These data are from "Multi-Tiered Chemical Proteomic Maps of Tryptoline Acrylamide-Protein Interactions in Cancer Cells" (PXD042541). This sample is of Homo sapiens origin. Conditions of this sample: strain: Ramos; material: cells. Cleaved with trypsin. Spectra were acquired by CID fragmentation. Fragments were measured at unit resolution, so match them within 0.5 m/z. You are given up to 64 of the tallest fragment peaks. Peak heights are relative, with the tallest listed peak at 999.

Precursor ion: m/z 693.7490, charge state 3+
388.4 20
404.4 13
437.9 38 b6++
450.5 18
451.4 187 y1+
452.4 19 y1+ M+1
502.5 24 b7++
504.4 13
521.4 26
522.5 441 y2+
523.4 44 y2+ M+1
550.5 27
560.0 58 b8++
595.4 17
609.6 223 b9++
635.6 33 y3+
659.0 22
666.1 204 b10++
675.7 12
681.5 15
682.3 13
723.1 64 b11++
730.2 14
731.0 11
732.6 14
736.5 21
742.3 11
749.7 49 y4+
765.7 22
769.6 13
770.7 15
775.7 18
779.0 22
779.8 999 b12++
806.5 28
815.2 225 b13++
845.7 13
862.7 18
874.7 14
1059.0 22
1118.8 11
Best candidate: [+304.2071]-VATQAVEDVLNIAK[+304.2071]
Estimated probability: 0.99
Other possibilities: none
Mods: a TMTpro tag on the N-terminus and a TMTpro tag on K14 | Calculated monoisotopic mass: 2078.2233 Da | Precursor error: +0.9 ppm | Cleavages seen: 8 of 13 | Protein match: NAD kinase 2, mitochondrial (NADK2, Q4G0N4) | Protein positions: 326-339 | Species: Homo sapiens | Measured neutral mass: 2078.225 Da | Stretches of unproven order: V1-V6